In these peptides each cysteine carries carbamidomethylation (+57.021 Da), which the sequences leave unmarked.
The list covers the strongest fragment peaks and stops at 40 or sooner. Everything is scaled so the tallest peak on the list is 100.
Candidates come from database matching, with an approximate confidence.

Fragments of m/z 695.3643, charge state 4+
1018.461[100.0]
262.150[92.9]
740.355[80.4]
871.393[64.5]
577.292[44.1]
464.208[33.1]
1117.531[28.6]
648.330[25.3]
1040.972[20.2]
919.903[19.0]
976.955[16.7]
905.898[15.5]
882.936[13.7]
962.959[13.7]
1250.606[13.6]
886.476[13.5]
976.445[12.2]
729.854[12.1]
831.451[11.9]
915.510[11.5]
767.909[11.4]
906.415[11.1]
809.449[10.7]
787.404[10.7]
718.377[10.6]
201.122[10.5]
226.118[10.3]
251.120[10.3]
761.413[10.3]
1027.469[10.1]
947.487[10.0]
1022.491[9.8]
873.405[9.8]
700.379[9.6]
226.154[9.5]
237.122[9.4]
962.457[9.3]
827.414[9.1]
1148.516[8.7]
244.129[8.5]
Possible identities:
1) VSLGKCQLKSLGFDKVFMYLSDSR	0.90
PTMs: only the fixed ones
Formula: C124H200N32O36S2
Calculated mass: 2777.4244 Da
Protein: Uromodulin (UMOD, P07911)
Protein positions: 342-365
Species: Homo sapiens
Precursor neutral mass: 2777.428 Da
Peak annotations:
201.12 → internal SL
244.13 → internal DK
262.15 → y2
464.21 → y4
577.29 → y5
740.36 → y6
831.45 → b15^2
871.39 → y7
882.94 → y15^2
886.48 → b8
1018.46 → y8
1117.53 → y9

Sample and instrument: Species: Homo sapiens. Sample conditions: material: urine; method: MStern blot, Q Exactive, 75 min gradient, DDA. The sample was digested using trypsin. Fragmentation mode: HCD.